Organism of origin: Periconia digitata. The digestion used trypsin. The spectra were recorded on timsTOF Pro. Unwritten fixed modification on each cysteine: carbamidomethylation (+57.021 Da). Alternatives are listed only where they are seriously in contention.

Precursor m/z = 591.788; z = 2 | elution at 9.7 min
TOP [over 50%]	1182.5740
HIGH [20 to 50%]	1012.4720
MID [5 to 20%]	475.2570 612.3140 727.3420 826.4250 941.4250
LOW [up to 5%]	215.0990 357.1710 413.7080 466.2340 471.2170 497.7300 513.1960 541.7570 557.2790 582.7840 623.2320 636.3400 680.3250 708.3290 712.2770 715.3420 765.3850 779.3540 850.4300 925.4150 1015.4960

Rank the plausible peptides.
1) AVADVDHAATGR: high

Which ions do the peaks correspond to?
1182.57 parent
1012.47 y10
727.34 y7
612.31 y6
475.26 y5
941.43 y9
826.43 y8
779.35 b8
582.78 parent-H2O²⁺
357.17 b4
497.73 y10-H2O²⁺
471.22 y9²⁺
708.33 b7
680.33 a7
215.10 int. DV
413.71 y8²⁺

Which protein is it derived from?
protein kinase C (PDIGIT_LOCUS698, A0A9W4U1V7), residues 257 to 268.

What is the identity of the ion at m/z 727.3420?
Peak at m/z 727.3420, assigned y7: the last 7 residues (DHAATGR), charge 1+.